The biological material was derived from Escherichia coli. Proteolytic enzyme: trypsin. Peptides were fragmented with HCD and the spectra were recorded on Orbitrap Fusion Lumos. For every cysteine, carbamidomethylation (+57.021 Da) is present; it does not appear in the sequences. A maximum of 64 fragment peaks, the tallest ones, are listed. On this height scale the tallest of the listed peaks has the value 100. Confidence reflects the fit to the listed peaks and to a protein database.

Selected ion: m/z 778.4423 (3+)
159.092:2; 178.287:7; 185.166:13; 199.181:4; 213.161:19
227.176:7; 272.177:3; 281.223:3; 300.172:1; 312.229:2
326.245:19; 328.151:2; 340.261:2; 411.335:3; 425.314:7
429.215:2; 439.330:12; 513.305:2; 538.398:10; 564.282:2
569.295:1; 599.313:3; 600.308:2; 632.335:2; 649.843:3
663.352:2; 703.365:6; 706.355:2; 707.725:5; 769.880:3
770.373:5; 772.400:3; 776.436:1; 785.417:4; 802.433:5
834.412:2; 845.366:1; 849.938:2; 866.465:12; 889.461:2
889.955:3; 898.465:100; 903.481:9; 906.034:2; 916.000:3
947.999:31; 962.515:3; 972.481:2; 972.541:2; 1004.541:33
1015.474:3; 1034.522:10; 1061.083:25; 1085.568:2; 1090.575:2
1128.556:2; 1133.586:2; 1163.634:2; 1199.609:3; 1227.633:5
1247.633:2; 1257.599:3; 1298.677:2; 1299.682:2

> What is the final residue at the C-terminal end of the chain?
Arginine (R)

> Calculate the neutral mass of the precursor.
Neutral mass = 3 × (m/z − 1.00728) = 2332.305 Da.

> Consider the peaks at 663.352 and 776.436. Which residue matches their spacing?
The gap is 113.084, which matches leucine or isoleucine (L/I), residue mass 113.084.

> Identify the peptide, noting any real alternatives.
VLIIVPETLQHQWLVEM[Oxidation]LR
Confidence in the match: secure

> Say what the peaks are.
imm W = 159.092; a2 = 185.166; LI-CO internal = 199.181; b2 = 213.161; LI internal = 227.176; WL-CO internal = 272.177; WL internal = 300.172; b3 = 326.245; PET internal = 328.151; LII internal = 340.261; a4 = 411.335; b4 = 439.330; b5 = 538.398; y4 = 564.282; PETLQ internal = 569.295; y5 = 663.352; PETLQH internal = 706.355; y17+++ = 707.725; y6 = 776.436; y12++ = 785.417; y13++ = 849.938; y14-CH4SO++ = 866.465; y14-H2O++ = 889.461; y14-NH3++ = 889.955; y14++ = 898.465; y15-CH4SO++ = 916.000; y15++ = 947.999; y7 = 962.515; y16-CH4SO++ = 972.541; y16++ = 1004.541; y17++ = 1061.083; y8 = 1090.575; y9-CH4SO = 1163.634; y9 = 1227.633